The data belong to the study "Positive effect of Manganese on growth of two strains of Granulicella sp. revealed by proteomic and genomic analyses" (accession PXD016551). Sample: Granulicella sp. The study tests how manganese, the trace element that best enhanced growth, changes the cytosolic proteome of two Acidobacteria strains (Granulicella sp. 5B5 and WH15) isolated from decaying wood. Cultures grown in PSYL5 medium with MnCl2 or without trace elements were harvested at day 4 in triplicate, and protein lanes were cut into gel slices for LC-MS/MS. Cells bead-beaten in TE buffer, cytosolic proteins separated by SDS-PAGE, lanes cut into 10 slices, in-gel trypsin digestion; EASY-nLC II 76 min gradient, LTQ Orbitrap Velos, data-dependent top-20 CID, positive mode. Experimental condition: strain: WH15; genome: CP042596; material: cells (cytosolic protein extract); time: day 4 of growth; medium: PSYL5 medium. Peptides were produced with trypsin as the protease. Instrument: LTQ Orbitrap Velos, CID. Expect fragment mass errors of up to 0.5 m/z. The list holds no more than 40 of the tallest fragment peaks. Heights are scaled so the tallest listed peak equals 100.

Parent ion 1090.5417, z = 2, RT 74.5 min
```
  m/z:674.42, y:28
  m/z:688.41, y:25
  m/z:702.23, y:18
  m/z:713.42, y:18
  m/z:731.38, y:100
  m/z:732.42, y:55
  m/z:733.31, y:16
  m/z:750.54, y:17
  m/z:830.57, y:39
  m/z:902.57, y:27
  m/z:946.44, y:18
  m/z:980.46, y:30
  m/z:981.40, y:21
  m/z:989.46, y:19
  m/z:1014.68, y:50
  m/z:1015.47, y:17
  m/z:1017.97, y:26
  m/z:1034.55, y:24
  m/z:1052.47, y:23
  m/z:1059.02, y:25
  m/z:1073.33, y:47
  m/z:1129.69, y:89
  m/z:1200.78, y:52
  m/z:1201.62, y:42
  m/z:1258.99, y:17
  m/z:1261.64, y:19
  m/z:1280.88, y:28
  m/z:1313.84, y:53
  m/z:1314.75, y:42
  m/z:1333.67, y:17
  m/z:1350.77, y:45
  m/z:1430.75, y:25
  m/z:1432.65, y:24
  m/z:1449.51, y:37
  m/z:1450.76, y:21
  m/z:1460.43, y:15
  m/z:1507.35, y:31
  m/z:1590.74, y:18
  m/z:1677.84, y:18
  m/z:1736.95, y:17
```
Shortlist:
#1 SGETEDTFIADLAVGTGAGQIK (confidence 0.90)
Molecular formula: C93H150N24O36
Calculated monoisotopic mass: 2179.0645 Da
Bond coverage: 7 of 21
Precursor neutral mass: 2179.069 Da
Fragment annotation:
674.42  y7
731.38  y8 +G
830.57  y9 +V
1014.68  y11 +LA
1129.69  y12 +D
1200.78  y13 +A
1313.84  y14 +I
980.46  b9
1350.77  b13
713.42  y8-H2O
702.23  b7-H2O
1034.55  b10-NH3
1261.64  b12-H2O
732.42  y8 13C
981.40  b9 13C
1201.62  y13 13C
1314.75  y14 13C